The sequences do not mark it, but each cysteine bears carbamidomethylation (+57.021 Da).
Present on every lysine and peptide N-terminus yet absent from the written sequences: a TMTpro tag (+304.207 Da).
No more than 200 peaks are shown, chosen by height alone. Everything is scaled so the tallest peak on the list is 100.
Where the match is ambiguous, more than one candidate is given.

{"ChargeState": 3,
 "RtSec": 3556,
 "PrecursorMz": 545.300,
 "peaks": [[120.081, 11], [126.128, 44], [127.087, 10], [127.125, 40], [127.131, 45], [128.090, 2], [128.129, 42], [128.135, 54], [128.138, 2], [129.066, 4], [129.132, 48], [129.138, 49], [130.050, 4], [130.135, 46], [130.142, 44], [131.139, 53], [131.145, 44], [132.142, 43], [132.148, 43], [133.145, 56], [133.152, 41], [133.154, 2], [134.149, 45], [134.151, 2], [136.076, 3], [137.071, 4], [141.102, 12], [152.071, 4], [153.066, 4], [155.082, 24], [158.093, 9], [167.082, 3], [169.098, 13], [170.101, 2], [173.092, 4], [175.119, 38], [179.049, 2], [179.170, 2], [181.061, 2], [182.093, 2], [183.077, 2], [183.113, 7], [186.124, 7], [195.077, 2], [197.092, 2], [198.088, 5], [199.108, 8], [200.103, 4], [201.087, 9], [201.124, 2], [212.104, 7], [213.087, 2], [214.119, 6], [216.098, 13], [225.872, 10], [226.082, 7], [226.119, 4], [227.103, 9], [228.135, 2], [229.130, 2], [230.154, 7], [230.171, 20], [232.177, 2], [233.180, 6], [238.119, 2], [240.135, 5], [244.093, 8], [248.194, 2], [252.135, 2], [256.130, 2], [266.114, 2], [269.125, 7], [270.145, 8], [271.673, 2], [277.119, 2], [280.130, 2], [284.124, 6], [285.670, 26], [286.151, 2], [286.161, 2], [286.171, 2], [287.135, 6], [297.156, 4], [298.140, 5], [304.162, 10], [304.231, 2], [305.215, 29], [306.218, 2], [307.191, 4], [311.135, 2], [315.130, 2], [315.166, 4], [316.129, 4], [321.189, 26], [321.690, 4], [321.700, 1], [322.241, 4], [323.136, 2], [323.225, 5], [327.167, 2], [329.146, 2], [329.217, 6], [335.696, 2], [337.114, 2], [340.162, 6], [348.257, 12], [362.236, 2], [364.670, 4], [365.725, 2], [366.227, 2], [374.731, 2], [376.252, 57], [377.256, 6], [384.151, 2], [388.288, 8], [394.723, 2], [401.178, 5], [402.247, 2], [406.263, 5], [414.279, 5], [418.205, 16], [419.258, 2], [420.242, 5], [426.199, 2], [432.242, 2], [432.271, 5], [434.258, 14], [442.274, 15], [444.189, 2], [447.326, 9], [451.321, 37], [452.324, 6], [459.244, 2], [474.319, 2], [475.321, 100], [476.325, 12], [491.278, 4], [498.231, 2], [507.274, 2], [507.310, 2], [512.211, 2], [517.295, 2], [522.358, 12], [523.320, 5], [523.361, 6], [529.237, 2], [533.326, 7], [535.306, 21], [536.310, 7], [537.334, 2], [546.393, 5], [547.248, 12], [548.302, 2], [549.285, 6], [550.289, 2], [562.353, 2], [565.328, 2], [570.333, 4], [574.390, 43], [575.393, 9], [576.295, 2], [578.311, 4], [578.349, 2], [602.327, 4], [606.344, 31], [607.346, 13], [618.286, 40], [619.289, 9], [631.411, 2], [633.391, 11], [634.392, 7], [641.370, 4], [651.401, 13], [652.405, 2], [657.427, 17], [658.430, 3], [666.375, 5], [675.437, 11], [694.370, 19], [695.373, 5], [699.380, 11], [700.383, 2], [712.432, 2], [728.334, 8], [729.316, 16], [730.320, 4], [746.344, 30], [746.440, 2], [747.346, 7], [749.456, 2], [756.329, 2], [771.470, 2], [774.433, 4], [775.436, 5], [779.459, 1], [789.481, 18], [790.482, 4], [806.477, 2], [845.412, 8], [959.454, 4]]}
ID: AVVTNVQAENER (confidence 99%)
Modifications: only the fixed ones | Matched intensity: 66% | Backbone bonds with an ion: 11 of 11 | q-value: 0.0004 | Protein: BICD cargo adaptor 1 (Bicd1, A0A8I5ZKI9) | Residues: 121-132 | Organism: Rattus norvegicus | Measured neutral mass: 1632.878 Da | Stretches of unproven order: none
Assigned peaks: reporter ion 126.128 | reporter ion 127.125 | reporter ion 127.131 | reporter ion 128.129 | reporter ion 128.135 | reporter ion 128.138 | reporter ion 129.132 | reporter ion 129.138 | reporter ion 130.135 | reporter ion 130.142 | reporter ion 131.139 | reporter ion 131.145 | reporter ion 132.142 | reporter ion 132.148 | reporter ion 133.145 | reporter ion 133.152 | reporter ion 133.154 | reporter ion 134.149 | reporter ion 134.151 | y1-NH3 158.093 | AE-CO internal 173.092 | y1 175.119 | AE-H2O internal 183.077 | VT-H2O internal 183.113 | NV-CO internal 186.124 | TN-H2O internal 198.088 | QA internal 200.103 | AE internal 201.087 | VT internal 201.124 | NV internal 214.119 | TN internal 216.098 | EN-H2O internal 226.082 | VQ internal 228.135 | EN internal 244.093 | y2-H2O 286.151 | y2-NH3 287.135 | VTN-H2O internal 297.156 | y2 304.162 | tag ion 305.215 | tag ion 13C 306.218 | QAE-H2O internal 311.135 | AEN internal 315.130 | VTN internal 315.166 | QAE internal 329.146 | a1 348.257 | y6-H2O(2+) 364.670 | b1 376.252 | b1 13C 377.256 | y3-NH3 401.178 | y3 418.205 | a2 447.326 | b2 475.321 | b2 13C 476.325 | y4-H2O 529.237 | y4 547.248 | b3 574.390 | b3 13C 575.393 | y5 618.286 | y5 13C 619.289 | b4-H2O 657.427 | b4-H2O 13C 658.430 | b4 675.437 | y6-H2O 728.334 | y6-NH3 729.316 | y6-NH3 13C 730.320 | y6 746.344 | y6 13C 747.346 | b5-H2O 771.470 | b5 789.481 | b5 13C 790.482 | y7 845.412 | y8 959.454

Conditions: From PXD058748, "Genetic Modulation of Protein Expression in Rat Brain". The sample was prepared from Rattus norvegicus. The digest was prepared with trypsin. Acquisition: HCD on Orbitrap Fusion.